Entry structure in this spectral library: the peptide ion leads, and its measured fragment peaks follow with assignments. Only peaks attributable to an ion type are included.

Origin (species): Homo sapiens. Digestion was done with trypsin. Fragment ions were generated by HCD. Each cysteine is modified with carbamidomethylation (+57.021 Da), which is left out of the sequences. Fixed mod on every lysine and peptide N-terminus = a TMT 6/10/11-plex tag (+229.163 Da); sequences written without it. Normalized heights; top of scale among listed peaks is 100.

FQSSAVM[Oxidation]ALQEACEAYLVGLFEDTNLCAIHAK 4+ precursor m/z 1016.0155
101.072 13 immonium Q
110.072 11 immonium H
120.081 30 immonium F
133.043 16 immonium C(cam)
136.076 28 immonium Y
219.080 14 internal M[Oxidation]A
230.170 32 tag ion
232.075 20 internal AC
235.108 10 internal AY
242.150 12 internal LQ
258.109 24 internal QE
270.182 18 internal LVG
277.119 10 internal FE
290.081 31 internal CE
318.182 11 internal GLF
329.146 21 internal QEA
343.107 11 internal EAC-H2O
361.118 52 internal EAC
376.276 54 y1
392.145 11 internal FED
447.313 69 y2
505.299 13 b2
584.372 100 y3
628.853 13 y9²⁺
679.362 13 b4
686.366 12 y10²⁺
697.456 27 y4
750.399 39 b5
768.494 27 y5
824.422 19 y12²⁺
849.467 74 b6
909.474 18 y14²⁺
909.975 33 y14²⁺ M+1
928.525 45 y6
932.502 12 b7-CH4SO
959.008 10 y15²⁺
996.503 36 b7
1003.544 14 b8-CH4SO
1041.611 15 y7
1067.540 50 b8
1155.651 12 y8
1180.625 54 b9
1256.701 18 y9
1308.687 18 b10
1371.725 15 y10
1437.719 10 b11
1438.727 12 b11 M+1
1508.758 10 b12
1647.829 12 y12
1648.842 15 y12 M+1
1817.936 10 y14
1818.950 15 y14 M+1
Probability correct: 0.99

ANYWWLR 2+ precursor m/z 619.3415
112.087 10 immonium R-NH3
136.076 30 immonium Y
158.093 15 y1-NH3
159.092 72 immonium W
175.119 87 y1
230.170 100 tag ion
271.177 11 y2-NH3
273.212 10 a1
288.204 8 y2
301.208 14 b1
415.250 17 b2
457.256 6 y3-NH3
550.319 15 a3
578.314 35 b3
660.362 5 y4
736.399 13 a4
764.393 31 b4
922.475 5 a5
937.470 7 y6
950.470 8 b5
Probability correct: 0.99